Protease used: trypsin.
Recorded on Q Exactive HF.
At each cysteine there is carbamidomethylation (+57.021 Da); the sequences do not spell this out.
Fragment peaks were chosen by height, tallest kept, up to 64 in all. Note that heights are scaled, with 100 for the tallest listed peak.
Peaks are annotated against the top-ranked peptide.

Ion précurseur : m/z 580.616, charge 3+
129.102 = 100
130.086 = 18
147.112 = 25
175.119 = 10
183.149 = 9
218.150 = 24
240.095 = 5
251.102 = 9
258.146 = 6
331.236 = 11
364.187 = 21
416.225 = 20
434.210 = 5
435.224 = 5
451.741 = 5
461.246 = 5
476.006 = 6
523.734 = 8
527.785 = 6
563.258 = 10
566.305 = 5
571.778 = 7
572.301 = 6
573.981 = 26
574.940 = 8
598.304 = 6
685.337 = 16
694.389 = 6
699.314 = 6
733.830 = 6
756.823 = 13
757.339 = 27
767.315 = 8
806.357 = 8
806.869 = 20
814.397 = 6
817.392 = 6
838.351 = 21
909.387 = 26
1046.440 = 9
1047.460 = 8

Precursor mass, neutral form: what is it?
1738.826 Da, calculated as (m/z − 1.00728) × 3.

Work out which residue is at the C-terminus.
Lysine, written K.

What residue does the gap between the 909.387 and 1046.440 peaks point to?
For a gap of 137.053, the match is histidine (H), with residue mass 137.059.

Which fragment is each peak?
m/z 147.112: y(1)+ +K
m/z 767.315: y(6)+
m/z 838.351: y(7)+ +A
m/z 909.387: y(8)+ +A
m/z 1046.440: y(9)+ +H
m/z 523.734: y(9)++
m/z 699.314: y(12)++ +THI
m/z 756.823: y(13)++ +D
m/z 806.357: y(14)++ +V
m/z 694.389: b(6)+
m/z 416.225: b(7)++ +H
m/z 451.741: b(8)++ +A
m/z 129.102: y(1)-H2O+
m/z 130.086: y(1)-NH3+
m/z 258.146: y(2)-NH3+
m/z 574.940: precursor-NH3+++

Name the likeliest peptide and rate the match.
KVDTHIHAASCMNQK 0.99

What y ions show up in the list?
y1, y6, y7, y8, y9, y12, y13 and y14.

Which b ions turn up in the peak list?
b6, b7 and b8.